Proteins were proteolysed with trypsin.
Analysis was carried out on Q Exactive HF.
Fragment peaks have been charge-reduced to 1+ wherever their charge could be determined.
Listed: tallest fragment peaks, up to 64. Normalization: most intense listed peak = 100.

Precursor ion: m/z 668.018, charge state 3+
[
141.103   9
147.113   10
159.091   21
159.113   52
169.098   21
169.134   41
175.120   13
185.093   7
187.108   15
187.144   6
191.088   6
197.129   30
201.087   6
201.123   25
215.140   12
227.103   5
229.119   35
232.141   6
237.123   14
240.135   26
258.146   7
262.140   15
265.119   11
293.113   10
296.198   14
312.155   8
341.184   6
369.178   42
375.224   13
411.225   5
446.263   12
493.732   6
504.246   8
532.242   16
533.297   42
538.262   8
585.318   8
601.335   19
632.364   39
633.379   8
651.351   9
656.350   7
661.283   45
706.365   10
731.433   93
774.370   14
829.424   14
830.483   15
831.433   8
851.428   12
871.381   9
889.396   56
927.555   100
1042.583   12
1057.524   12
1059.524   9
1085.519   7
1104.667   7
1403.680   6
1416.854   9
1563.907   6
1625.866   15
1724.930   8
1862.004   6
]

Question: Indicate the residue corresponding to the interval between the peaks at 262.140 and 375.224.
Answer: The spacing of 113.084 matches leucine or isoleucine (L/I), whose residue mass is 113.084.

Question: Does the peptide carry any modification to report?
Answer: The answer is no.

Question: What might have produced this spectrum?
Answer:
  SVPAAEYELDPVVVSALDK (confidence 0.98)

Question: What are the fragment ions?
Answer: y9 (927.555), y7 (731.433), a2 (159.113), int PAAEYE (661.283), int PAAE (369.178), y5 (533.297), y6 (632.364), int PAA (240.135), b2-H2O (169.098), int PAAEY (532.242), y2 (262.140), b2 (187.108), int PVV (296.198), y3 (375.224), y10 (1042.583), y4 (446.263), y16-NH3²⁺ (851.428), y1 (147.113), int DPV (312.155), y5-H2O²⁺ (258.146), int DPVV (411.225)

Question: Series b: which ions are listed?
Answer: b2.

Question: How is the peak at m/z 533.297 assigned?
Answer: It is y5 at m/z 533.297: the last 5 residues (SALDK), charge 1+.

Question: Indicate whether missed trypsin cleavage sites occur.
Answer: Missed sites: 0.